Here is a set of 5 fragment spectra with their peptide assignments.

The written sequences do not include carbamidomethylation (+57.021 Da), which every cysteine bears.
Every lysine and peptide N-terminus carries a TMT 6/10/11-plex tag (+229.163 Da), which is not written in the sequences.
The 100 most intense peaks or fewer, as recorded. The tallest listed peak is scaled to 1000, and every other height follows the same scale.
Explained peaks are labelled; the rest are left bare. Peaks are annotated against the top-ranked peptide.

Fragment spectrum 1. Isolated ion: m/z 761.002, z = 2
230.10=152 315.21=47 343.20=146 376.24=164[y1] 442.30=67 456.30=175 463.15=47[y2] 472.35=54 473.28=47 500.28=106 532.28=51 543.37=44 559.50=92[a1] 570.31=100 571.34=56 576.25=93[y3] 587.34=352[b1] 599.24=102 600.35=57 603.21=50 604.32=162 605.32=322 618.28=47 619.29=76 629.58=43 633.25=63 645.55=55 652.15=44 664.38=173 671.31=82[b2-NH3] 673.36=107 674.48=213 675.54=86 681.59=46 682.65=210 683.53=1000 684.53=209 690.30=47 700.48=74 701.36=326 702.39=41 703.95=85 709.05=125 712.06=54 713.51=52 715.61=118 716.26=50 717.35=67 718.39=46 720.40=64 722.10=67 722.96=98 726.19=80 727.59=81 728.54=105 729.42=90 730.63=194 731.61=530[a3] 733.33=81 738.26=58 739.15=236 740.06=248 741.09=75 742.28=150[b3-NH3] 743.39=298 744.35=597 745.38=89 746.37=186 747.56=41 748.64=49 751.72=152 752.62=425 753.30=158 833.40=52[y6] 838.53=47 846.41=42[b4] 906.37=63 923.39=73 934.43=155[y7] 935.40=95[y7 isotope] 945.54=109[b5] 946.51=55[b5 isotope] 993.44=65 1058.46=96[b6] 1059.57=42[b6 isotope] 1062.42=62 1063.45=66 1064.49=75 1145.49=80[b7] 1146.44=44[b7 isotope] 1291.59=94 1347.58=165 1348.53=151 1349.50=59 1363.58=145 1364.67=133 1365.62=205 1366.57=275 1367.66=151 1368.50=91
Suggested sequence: KTASVLSK
Estimated confidence: high

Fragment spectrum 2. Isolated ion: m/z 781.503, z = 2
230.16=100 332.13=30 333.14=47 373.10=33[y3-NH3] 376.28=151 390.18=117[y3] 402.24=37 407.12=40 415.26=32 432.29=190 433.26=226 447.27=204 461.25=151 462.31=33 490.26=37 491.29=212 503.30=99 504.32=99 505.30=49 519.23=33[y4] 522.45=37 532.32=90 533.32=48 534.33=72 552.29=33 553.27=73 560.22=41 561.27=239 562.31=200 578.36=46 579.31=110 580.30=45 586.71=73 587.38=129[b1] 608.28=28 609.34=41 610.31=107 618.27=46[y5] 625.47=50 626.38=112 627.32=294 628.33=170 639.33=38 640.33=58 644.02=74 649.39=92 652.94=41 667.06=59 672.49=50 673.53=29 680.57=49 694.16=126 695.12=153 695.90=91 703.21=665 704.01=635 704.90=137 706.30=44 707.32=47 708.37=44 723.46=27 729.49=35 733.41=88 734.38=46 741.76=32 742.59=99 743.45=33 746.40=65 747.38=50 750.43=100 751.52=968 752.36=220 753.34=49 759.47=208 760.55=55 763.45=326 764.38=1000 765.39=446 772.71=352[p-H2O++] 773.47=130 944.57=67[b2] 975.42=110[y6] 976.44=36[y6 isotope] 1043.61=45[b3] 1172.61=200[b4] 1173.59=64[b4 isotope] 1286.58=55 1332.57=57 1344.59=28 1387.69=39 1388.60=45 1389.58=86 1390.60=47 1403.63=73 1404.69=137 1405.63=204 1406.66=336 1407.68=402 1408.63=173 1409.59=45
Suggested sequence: KKVENTR
Estimated confidence: high

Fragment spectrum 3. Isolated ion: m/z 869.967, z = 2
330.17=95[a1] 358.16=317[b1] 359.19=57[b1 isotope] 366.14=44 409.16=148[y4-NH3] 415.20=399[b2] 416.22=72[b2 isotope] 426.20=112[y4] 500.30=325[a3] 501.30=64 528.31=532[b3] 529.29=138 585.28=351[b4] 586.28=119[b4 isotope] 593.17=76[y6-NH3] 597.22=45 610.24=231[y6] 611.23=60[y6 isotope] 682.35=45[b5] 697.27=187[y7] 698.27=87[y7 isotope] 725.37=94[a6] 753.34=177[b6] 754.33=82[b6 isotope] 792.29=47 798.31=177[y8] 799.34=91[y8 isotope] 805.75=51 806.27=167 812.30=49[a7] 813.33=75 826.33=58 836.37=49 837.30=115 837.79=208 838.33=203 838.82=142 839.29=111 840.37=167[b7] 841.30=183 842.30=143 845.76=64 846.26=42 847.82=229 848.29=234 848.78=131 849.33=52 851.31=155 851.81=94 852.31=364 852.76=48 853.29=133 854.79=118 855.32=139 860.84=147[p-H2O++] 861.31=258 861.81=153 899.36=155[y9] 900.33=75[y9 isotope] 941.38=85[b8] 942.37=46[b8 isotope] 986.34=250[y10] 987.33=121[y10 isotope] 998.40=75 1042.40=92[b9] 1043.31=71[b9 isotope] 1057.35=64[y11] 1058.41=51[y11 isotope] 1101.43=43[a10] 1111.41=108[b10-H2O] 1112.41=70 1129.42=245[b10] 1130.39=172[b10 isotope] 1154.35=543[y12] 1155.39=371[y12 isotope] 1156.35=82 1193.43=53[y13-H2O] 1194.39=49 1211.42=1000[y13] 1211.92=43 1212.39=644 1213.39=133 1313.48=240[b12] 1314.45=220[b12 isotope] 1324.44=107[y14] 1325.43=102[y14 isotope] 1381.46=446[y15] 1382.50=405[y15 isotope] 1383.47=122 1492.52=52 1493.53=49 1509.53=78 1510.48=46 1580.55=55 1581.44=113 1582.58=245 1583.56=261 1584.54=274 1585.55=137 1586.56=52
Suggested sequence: QGLGPASTTSPSPGPR
Estimated confidence: very high

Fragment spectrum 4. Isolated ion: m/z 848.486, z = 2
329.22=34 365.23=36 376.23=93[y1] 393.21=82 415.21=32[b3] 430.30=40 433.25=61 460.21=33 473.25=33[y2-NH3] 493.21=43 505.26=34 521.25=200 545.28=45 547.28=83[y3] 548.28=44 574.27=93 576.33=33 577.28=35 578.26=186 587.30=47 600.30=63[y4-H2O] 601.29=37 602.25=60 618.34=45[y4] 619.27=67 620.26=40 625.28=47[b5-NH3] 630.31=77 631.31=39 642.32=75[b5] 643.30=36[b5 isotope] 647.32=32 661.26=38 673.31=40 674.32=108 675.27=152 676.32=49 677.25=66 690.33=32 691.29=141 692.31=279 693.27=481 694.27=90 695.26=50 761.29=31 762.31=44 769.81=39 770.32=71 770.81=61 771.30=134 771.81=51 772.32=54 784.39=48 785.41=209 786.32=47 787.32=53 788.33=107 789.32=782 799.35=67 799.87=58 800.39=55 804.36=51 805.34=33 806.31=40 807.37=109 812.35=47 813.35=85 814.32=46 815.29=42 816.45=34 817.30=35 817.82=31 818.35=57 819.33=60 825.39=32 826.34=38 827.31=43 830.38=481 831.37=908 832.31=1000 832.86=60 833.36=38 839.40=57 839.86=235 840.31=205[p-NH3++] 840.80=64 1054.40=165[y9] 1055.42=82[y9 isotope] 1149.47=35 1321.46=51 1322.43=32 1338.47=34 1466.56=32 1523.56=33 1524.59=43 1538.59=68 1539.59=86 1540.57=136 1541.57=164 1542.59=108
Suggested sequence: GGAARPNGPAAGNK
Estimated confidence: high

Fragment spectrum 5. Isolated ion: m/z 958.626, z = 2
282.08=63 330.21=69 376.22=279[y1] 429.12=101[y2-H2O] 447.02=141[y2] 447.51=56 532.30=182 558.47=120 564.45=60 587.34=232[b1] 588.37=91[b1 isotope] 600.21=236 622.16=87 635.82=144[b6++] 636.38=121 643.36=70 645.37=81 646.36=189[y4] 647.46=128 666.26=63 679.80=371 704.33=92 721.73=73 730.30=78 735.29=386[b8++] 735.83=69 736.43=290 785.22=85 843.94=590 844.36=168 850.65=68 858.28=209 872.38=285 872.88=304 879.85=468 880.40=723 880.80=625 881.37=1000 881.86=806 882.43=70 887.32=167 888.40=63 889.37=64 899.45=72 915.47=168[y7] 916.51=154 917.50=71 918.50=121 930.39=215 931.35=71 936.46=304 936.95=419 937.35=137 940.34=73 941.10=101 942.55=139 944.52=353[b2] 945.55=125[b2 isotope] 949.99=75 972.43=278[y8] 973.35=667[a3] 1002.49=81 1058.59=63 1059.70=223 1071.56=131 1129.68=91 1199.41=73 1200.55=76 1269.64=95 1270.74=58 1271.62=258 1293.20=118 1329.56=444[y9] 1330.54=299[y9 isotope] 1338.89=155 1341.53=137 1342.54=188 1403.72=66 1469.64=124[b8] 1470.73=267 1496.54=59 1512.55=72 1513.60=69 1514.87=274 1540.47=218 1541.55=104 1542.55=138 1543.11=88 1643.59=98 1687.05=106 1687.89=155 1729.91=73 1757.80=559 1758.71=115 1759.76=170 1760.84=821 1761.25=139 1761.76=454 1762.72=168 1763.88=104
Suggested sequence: KKGPTAAQAK
Estimated confidence: very high

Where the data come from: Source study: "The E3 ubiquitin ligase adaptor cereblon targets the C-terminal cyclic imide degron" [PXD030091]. Organisms in this study: Homo sapiens and Bos taurus. The proteins underwent trypsin digestion. Instrument: Orbitrap Fusion Lumos; fragmentation: CID. Fragment tolerance: 0.5 m/z.